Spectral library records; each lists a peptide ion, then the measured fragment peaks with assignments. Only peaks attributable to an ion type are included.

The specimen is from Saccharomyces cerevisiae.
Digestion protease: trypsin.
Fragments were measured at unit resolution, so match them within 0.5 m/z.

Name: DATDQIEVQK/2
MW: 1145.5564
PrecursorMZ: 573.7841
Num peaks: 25
260.16 125 a3+
275.21 99 y2+
374.28 342 y3+
403.19 146 b4+
480.80 238 y8++
503.32 833 y4+
504.33 109 y4+ isotope
513.23 139 b5-H2O+
516.31 84 y9++
531.24 125 b5+
564.82 999 prec-H2O++
598.37 83 y5-H2O+
616.41 693 y5+
617.41 303 y5+ isotope
626.31 125 b6-H2O+
727.44 276 y6-NH3+
728.45 82 y6-NH3+ isotope
744.46 562 y6+
745.46 195 y6+ isotope
773.38 130 b7+
842.47 108 y7-NH3+
859.49 958 y7+
860.50 321 y7+ isotope
960.54 487 y8+
961.55 95 y8+ isotope
Conf.: firm

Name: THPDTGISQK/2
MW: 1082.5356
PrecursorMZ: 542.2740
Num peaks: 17
211.16 65 a2+
239.16 303 b2+
336.21 47 b3+
345.21 30 y3-NH3+
362.24 59 y3+
423.26 96 a4+ or y8++
532.35 31 y5+
609.30 42 b6+
633.39 156 y6+
722.39 40 b7+
748.42 106 y7+
749.41 42 y7+ isotope
791.41 41 b8-H2O+
809.42 33 b8+
828.45 32 y8-NH3+
845.48 999 y8+
846.48 382 y8+ isotope
Conf.: firm